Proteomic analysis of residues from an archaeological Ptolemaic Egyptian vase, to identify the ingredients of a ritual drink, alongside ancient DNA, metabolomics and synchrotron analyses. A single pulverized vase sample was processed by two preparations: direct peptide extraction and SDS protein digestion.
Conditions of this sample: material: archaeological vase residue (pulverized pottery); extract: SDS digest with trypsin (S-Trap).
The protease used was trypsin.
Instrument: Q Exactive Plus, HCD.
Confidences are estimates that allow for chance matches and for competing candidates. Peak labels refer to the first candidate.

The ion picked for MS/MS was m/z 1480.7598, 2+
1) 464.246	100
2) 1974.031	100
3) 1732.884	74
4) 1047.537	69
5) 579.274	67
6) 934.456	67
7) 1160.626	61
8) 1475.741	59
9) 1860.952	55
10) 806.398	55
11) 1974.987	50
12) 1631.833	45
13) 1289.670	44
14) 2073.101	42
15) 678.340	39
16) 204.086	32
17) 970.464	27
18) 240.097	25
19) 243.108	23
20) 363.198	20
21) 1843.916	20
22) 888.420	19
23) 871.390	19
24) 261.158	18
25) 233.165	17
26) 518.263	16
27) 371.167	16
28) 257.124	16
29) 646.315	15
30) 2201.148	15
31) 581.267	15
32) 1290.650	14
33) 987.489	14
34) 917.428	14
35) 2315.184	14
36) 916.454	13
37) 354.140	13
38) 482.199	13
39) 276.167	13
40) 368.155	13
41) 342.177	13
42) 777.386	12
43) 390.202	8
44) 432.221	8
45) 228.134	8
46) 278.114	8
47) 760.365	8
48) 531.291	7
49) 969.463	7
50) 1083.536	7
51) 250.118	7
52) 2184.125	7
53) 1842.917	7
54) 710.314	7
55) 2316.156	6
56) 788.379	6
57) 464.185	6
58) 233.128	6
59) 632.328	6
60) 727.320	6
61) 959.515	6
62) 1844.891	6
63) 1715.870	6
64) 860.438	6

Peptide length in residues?
The peptide is 24 residues long.

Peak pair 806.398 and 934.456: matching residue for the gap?
A gap of 128.058 fits glutamine (Q), residue mass 128.059.

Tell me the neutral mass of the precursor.
2959.505 Da, i.e. (m/z − 1.00728) × 2.

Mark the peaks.
y2 +TR at 276.17 | y3 +S at 363.20 | y4 +T at 464.25 | y5 +D at 579.27 | y6 +V at 678.34 | y7 +Q at 806.40 | y8 +Q at 934.46 | y9 +L at 1047.54 | y10 +L at 1160.63 | y11 +E at 1289.67 | y12 +W at 1475.74 | y13 +K[+27.9949] at 1631.83 | y14 +T at 1732.88 | y15 +Q at 1860.95 | y16 +L at 1974.03 | y17 +V at 2073.10 | y18 +Q at 2201.15 | y19 +N at 2315.18 | b2 +FL at 261.16 | b3 +E at 390.20 | b4 +Q at 518.26 | b5 +Q at 646.32 | b6 +N at 760.37 | b7 +Q at 888.42 | b8 +V at 987.49 | y7-H2O at 788.38 | y8-H2O at 916.45 | y8-NH3 at 917.43 | y14-NH3 at 1715.87 | y15-H2O at 1842.92 | y15-NH3 at 1843.92 | y18-NH3 at 2184.13 | b7-NH3 at 871.39 | b8-NH3 at 970.46 | b9-NH3 at 1083.54 | b21-H2O++ at 1290.65 | a2 at 233.17 | internal-QV at 228.13 | internal-QN at 243.11 | internal-QQ at 257.12 | internal-NQV at 342.18 | internal-QQN at 371.17

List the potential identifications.
FLEQQNQVLQTK[+27.9949]WELLQQVDTSTR 0.90

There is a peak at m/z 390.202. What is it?
You are looking at b3 at m/z 390.202, which corresponds to the first 3 residues (FLE), charge 1+.

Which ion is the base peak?
The signal at m/z 464.246 is annotated y4: the last 4 residues (TSTR), charge 1+.

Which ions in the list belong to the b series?
b2, b3, b4, b5, b6, b7 and b8.